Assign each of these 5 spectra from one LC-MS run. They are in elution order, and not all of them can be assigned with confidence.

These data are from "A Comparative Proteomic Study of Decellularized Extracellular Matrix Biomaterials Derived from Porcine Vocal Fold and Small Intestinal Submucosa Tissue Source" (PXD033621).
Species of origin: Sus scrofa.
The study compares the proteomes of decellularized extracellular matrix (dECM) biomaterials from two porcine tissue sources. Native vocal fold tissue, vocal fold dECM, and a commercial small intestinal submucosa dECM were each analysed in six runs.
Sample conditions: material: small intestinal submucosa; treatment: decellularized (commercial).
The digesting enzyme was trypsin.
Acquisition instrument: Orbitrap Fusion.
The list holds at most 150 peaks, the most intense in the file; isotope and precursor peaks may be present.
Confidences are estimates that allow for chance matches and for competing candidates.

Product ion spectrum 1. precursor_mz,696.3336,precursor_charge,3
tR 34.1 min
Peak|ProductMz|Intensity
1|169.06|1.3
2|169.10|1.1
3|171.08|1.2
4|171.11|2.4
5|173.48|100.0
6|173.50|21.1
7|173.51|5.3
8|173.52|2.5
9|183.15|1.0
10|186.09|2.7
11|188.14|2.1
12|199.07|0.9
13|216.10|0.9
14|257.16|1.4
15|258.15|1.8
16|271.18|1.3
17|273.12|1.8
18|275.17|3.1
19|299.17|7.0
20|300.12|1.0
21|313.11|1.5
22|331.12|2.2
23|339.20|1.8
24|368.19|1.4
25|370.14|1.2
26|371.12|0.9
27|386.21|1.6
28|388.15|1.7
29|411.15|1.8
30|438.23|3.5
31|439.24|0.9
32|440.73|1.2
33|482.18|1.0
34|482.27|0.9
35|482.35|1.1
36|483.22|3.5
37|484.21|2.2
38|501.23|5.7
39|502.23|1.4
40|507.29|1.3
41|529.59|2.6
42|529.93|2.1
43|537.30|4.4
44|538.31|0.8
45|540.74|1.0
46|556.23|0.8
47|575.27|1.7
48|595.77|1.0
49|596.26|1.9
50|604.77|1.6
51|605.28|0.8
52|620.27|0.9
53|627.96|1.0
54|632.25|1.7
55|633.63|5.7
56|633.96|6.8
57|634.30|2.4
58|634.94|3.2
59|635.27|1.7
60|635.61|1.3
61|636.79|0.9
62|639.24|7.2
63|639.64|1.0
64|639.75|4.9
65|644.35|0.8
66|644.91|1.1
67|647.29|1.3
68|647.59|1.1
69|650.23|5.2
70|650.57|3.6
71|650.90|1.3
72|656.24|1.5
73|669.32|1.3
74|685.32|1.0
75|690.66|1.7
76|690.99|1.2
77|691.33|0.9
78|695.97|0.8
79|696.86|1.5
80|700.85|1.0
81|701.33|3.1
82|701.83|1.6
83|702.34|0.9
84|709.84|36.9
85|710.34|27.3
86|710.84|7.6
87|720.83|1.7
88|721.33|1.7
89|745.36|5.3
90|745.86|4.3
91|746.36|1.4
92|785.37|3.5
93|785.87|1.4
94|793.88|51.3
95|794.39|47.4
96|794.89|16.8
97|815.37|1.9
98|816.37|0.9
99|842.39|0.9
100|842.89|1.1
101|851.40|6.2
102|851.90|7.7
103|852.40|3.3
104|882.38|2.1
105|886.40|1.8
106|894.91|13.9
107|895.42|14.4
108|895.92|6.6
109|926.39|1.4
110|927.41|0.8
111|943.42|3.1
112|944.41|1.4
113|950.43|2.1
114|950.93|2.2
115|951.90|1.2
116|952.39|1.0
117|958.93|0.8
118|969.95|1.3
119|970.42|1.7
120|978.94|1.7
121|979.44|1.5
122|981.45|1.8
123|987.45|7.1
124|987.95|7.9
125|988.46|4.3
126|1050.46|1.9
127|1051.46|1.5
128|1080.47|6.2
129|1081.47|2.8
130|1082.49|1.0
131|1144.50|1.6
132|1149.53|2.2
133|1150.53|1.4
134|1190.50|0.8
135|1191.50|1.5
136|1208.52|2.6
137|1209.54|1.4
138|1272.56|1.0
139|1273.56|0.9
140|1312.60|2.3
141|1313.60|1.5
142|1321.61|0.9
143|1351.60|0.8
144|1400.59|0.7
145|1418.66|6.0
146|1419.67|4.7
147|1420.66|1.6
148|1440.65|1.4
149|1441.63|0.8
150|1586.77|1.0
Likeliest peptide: LGQSDPAPLQHQM[Dioxidation]DVYQK
ID confidence: fairly high
Mods: dioxidation on M13 | Molecular formula: C89H139N25O31S | Calculated mass: 2085.9790 Da | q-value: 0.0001
Peak annotations:
- 793.88: y13²⁺
- 794.39: y13²⁺ 13C
- 709.84: y11²⁺
- 710.34: y11²⁺ 13C
- 794.89: y13²⁺ 13C2
- 895.42: y15²⁺ 13C
- 894.91: y15²⁺
- 987.95: y17²⁺ 13C
- 851.90: y14²⁺ 13C
- 710.84: y11²⁺ 13C2
- 987.45: y17²⁺
- 299.17: b3
- 895.92: y15²⁺ 13C2
- 1080.47: y8
- 851.40: y14²⁺
- 1418.66: y11
- 501.23: b5
- 745.36: y12²⁺
- 1419.67: y11 13C
- 537.30: y4
- 988.46: y17²⁺ 13C2
- 745.86: y12²⁺ 13C
- 785.37: y13-NH3²⁺
- 438.23: y3
- 483.22: b5-H2O
- 852.40: y14²⁺ 13C2
- 275.17: y2
- 701.33: y11-NH3²⁺
- 943.42: y7
- 1081.47: y8 13C
- 186.09: int GQ
- 1208.52: y9
- 171.11: b2
- 950.93: y16-NH3²⁺ 13C
- 331.12: int QSD
- 484.21: b5-NH3
- 950.43: y16-NH3²⁺
- 815.37: y6
- 596.26: y9-NH3²⁺
- 339.20: int PLQ
- 886.40: y15-NH3²⁺
- 258.15: y2-NH3
- 273.12: int GQS
- 978.94: y17-NH3²⁺
- 690.66: parent-NH3³⁺
- 388.15: int GQSD
- 701.83: y11-NH3²⁺ 13C
- 386.21: b4
- 1420.66: y11 13C2
- 604.77: y9²⁺
- 979.44: y17-NH3²⁺ 13C
- 313.11: int QSD-H2O
- 1191.50: y9-NH3
- 368.19: b4-H2O
- 257.16: y2-H2O
- 746.36: y12²⁺ 13C2
- 785.87: y13-NH3²⁺ 13C
- 502.23: b5 13C
- 926.39: y7-NH3
- 507.29: int PAPLQ
- 669.32: b7
- 271.18: a3
- 690.99: parent-NH3³⁺ 13C
- 169.10: int PA
- 842.89: y14-NH3²⁺
- 300.12: int SDP
- 540.74: y8²⁺
- 1586.77: y13
- 595.77: y9-H2O²⁺
- 842.39: y14-H2O²⁺
- 216.10: int QS
- 439.24: y3 13C
- 1321.61: y10
- 691.33: parent-NH3³⁺ 13C2
- 816.37: y6 13C
- 605.28: y9²⁺ 13C
- 538.31: y4 13C
- 644.35: int PAPLQH

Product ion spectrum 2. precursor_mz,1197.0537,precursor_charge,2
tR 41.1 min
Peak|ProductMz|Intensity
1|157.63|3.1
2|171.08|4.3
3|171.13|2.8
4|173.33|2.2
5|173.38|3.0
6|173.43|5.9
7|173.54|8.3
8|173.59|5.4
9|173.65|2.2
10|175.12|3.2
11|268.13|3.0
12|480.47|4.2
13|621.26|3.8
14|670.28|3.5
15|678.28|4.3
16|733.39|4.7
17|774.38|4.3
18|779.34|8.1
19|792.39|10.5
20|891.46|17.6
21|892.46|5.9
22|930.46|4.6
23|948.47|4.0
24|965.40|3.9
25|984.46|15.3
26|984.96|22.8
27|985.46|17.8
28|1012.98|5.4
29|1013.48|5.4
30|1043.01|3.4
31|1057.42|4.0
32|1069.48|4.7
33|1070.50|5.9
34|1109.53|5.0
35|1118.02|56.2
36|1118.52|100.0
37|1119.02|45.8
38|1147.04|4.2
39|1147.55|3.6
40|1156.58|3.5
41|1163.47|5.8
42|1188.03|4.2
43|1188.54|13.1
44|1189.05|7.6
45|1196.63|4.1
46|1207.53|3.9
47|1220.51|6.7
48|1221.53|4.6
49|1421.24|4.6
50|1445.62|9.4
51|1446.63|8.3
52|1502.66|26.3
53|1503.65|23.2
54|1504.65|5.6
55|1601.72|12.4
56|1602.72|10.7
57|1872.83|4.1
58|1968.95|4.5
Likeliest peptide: TGPP[Oxidation]GPP[Oxidation]GVVGPQGPTGETGP[Oxidation]M[Oxidation]GER
ID confidence: very low
Peak annotations:
- 1118.52: y23²⁺ 13C
- 1118.02: y23²⁺
- 1119.02: y23²⁺ 13C2
- 1502.66: y15
- 1503.65: y15 13C
- 984.96: y20²⁺ 13C
- 985.46: y20²⁺ 13C2
- 891.46: b10
- 984.46: y20²⁺
- 1188.54: parent-NH3²⁺
- 1601.72: y16
- 1602.72: y16 13C
- 792.39: b9
- 1445.62: y14
- 1446.63: y14 13C
- 779.34: y7
- 1189.05: parent-NH3²⁺ 13C
- 1220.51: y12
- 892.46: b10 13C
- 1504.65: y15 13C2
- 1012.98: y21²⁺
- 1013.48: y21²⁺ 13C
- 1109.53: y23-NH3²⁺
- 1069.48: y22²⁺
- 930.46: b11-H2O
- 1221.53: y12 13C
- 774.38: b9-H2O
- 171.08: int P[Oxidation]G
- 678.28: y6
- 1188.03: parent-H2O²⁺
- 948.47: b11
- 965.40: y9
- 621.26: y5
- 1156.58: b13-NH3
- 175.12: y1
- 268.13: int GPP[Oxidation]

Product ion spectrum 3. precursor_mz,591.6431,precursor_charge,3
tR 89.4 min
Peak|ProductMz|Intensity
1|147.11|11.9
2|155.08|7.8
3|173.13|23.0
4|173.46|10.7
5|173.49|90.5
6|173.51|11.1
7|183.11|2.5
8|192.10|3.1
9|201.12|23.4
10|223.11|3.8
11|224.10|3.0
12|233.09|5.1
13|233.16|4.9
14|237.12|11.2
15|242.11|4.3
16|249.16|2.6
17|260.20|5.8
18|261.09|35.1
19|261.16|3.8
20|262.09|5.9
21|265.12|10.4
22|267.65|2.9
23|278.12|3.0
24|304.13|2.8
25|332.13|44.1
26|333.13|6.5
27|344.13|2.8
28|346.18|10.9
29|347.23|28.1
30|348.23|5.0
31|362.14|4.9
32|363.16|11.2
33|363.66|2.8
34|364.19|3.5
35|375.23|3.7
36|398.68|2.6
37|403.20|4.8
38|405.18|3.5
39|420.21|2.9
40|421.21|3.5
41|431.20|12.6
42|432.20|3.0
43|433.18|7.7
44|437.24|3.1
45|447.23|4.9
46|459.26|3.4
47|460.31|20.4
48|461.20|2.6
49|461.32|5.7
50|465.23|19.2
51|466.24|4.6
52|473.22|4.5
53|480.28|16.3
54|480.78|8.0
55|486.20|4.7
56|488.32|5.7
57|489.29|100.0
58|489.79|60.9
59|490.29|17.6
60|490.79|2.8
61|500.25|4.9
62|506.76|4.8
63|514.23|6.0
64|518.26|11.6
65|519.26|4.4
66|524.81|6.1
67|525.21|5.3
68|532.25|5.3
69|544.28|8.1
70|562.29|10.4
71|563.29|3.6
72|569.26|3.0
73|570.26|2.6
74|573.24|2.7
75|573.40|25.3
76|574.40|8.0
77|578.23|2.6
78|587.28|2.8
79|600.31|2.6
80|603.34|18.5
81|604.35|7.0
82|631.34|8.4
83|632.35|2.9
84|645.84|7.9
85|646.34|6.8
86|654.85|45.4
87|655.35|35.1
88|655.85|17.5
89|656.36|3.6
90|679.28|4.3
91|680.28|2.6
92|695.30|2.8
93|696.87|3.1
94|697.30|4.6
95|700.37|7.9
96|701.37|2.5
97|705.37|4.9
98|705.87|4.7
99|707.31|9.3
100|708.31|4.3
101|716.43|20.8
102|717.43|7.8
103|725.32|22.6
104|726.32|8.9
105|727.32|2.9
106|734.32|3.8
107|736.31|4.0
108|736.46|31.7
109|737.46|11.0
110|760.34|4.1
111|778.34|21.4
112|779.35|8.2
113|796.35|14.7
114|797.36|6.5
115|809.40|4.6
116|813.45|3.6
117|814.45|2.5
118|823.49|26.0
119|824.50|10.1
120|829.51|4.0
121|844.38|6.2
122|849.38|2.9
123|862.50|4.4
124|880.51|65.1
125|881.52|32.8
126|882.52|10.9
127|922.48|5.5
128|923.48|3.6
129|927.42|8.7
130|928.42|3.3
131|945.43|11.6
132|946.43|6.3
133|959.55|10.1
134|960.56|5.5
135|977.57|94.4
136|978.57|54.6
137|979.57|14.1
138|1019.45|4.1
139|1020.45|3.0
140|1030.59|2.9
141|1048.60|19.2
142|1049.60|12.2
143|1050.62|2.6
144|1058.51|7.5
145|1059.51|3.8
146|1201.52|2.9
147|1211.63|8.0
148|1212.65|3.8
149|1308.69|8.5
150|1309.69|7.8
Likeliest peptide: VTYTPM[Dioxidation]APGSYLISIK
ID confidence: fairly high
Mods: dioxidation on M6 | Molecular formula: C81H129N17O25S | Calculated mass: 1771.9066 Da | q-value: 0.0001
Peak annotations:
- 489.29: y9²⁺
- 977.57: y9
- 880.51: y8
- 489.79: y9²⁺ 13C
- 978.57: y9 13C
- 654.85: y12²⁺
- 332.13: int PM[Dioxidation]A
- 655.35: y12²⁺ 13C
- 261.09: int PM[Dioxidation]
- 881.52: y8 13C
- 736.46: y6
- 347.23: y3
- 823.49: y7
- 573.40: y5
- 201.12: b2
- 173.13: a2
- 725.32: b6
- 778.34: b7-H2O
- 460.31: y4
- 465.23: b4
- 1048.60: y10
- 490.29: y9²⁺ 13C2
- 655.85: y12²⁺ 13C2
- 480.28: y9-H2O²⁺
- 796.35: b7
- 979.57: y9 13C2
- 1049.60: y10 13C
- 147.11: y1
- 518.26: int PGSYL
- 237.12: int TY-CO
- 737.46: y6 13C
- 882.52: y8 13C2
- 346.18: b3-H2O
- 265.12: int TY
- 562.29: b5
- 959.55: y9-H2O
- 824.50: y7 13C
- 707.31: b6-H2O
- 726.32: b6 13C
- 1308.69: y12
- 631.34: int PGSYLI
- 779.35: b7-H2O 13C
- 544.28: b5-H2O
- 574.40: y5 13C
- 1211.63: y11
- 480.78: y9-H2O²⁺ 13C
- 645.84: y12-H2O²⁺
- 1309.69: y12 13C
- 155.08: int PG
- 433.18: int TPM[Dioxidation]A
- 646.34: y12-H2O²⁺ 13C
- 333.13: int PM[Dioxidation]A 13C
- 797.36: b7 13C
- 524.81: y10²⁺
- 262.09: int PM[Dioxidation] 13C
- 260.20: y2
- 461.32: y4 13C
- 960.56: y9-H2O 13C
- 525.21: int YTPM[Dioxidation]
- 233.09: int PM[Dioxidation]-CO
- 348.23: y3 13C
- 362.14: int TPM[Dioxidation]
- 447.23: b4-H2O
- 705.37: y13²⁺
- 705.87: y13²⁺ 13C
- 486.20: int PM[Dioxidation]APG
- 466.24: b4 13C
- 519.26: int PGSYL 13C
- 862.50: y8-H2O
- 708.31: b6-H2O 13C
- 242.11: int PGS
- 1019.45: b10-H2O
- 1212.65: y11 13C
- 563.29: b5 13C
- 405.18: int PGSY
- 421.21: int GSYL
- 364.19: b3
- 437.24: a4
- 1020.45: b10-H2O 13C
- 224.10: int PGS-H2O
- 632.35: int PGSYLI 13C
- 1030.59: y10-H2O
- 727.32: b6 13C2
- 344.13: int TPM[Dioxidation]-H2O
- 490.79: y9²⁺ 13C3
- 573.24: int PM[Dioxidation]APGS
- 183.11: b2-H2O

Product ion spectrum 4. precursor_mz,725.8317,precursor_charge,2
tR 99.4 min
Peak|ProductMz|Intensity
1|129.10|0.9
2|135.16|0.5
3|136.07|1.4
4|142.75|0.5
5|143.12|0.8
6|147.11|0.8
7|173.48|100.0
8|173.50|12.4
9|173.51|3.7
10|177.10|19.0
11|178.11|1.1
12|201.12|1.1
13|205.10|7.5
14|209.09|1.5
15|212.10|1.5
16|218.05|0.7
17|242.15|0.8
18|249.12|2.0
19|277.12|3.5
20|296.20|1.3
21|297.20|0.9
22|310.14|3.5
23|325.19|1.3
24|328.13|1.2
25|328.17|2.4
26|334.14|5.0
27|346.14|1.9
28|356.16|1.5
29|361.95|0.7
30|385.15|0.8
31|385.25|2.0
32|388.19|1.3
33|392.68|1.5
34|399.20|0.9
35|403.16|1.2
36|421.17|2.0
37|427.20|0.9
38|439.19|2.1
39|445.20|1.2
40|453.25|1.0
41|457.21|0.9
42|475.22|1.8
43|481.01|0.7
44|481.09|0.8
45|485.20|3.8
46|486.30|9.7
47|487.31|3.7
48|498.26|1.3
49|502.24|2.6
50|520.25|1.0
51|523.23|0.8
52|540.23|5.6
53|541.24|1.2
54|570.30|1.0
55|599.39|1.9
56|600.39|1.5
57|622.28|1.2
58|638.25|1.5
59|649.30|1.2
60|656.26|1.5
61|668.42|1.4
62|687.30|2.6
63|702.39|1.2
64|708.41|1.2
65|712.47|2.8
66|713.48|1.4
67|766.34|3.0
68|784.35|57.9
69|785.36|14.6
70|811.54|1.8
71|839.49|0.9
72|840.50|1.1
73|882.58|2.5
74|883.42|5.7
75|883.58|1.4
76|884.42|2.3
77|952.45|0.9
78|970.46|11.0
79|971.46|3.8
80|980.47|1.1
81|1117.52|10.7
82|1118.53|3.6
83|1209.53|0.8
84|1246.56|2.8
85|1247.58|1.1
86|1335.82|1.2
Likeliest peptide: GFEFSVPFTEM[Dioxidation]K
ID confidence: fairly high
Mods: dioxidation on M11 | Molecular formula: C67H95N13O21S | Calculated mass: 1449.6486 Da | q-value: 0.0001
Peak annotations:
- 784.35: y6
- 177.10: a2
- 785.36: y6 13C
- 970.46: y8
- 1117.52: y9
- 205.10: b2
- 883.42: y7
- 540.23: y4
- 334.14: b3
- 971.46: y8 13C
- 1118.53: y9 13C
- 310.14: y2
- 277.12: int FE
- 766.34: y6-H2O
- 1246.56: y10
- 687.30: y5
- 884.42: y7 13C
- 439.19: y3
- 249.12: int FT
- 421.17: y3-H2O
- 475.22: int PFTE
- 392.68: y6²⁺
- 638.25: int PFTEM[Dioxidation]
- 649.30: b6-H2O
- 541.24: y4 13C
- 178.11: a2 13C
- 129.10: y1-H2O
- 952.45: y8-H2O
- 147.11: y1

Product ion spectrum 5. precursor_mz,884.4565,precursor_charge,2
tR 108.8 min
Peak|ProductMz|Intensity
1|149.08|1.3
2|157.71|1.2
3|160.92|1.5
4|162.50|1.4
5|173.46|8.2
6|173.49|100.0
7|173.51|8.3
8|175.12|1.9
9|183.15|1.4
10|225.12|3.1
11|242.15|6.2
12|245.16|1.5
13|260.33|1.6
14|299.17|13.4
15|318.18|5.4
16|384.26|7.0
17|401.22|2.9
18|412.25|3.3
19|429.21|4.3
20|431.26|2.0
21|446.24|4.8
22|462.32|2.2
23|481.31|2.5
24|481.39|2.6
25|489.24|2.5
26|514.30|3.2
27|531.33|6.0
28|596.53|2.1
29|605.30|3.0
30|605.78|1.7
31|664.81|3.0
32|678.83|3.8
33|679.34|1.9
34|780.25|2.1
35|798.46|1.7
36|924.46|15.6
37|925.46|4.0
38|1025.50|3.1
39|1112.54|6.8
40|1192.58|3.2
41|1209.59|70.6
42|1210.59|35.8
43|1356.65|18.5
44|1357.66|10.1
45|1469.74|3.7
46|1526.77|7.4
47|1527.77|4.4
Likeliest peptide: LQGLFPSTPYSAW[Dioxidation]LR
ID confidence: fairly high
Mods: dioxidation on W13 | Molecular formula: C83H122N20O23 | Calculated mass: 1766.8992 Da | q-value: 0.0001
Peak annotations:
- 1209.59: y10
- 1210.59: y10 13C
- 1356.65: y11
- 924.46: y7
- 299.17: b3
- 1357.66: y11 13C
- 1526.77: y13
- 384.26: a4
- 1112.54: y9
- 242.15: b2
- 318.18: int GLF
- 446.24: int QGLF
- 1527.77: y13 13C
- 925.46: y7 13C
- 678.83: y11²⁺
- 1469.74: y12
- 412.25: b4
- 1192.58: y10-NH3
- 225.12: b2-NH3
- 1025.50: y8
- 605.30: y10²⁺
- 489.24: y3-NH3
- 175.12: y1